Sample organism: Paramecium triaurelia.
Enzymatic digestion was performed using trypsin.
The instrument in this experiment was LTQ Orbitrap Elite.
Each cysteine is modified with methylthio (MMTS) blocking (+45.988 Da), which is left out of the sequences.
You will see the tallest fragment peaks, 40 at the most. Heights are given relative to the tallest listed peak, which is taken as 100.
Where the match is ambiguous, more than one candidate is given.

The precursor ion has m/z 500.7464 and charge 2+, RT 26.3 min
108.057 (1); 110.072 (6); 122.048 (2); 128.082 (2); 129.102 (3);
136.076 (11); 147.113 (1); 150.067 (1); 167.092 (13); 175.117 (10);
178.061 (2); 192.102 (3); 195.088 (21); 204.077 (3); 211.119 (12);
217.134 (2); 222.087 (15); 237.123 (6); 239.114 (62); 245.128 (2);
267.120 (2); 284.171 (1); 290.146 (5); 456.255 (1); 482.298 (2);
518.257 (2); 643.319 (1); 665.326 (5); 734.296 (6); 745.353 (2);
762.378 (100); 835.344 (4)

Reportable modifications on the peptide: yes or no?
The answer is no.

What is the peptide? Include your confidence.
{"THPFVEDR": "very high"}

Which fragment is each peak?
762.378 [y6+], 239.114 [b2+], 211.119 [a2+], 175.117 [y1+], 110.072 [imm(H)], 665.326 [y5+], 290.146 [y2+], 518.257 [y4+], 217.134 [PF-CO internal], 245.128 [PF internal], 745.353 [y6-NH3+]

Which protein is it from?
Uncharacterized protein (POCTA_138.1.T0370143, A0A8S1UAK1, Paramecium octaurelia), residues 298 to 305 (shared; other genes: 2).

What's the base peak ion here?
The peak at m/z 762.378 belongs to y6+, i.e. the last 6 residues (PFVEDR), charge 1+.

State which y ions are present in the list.
y1, y2, y4, y5 and y6.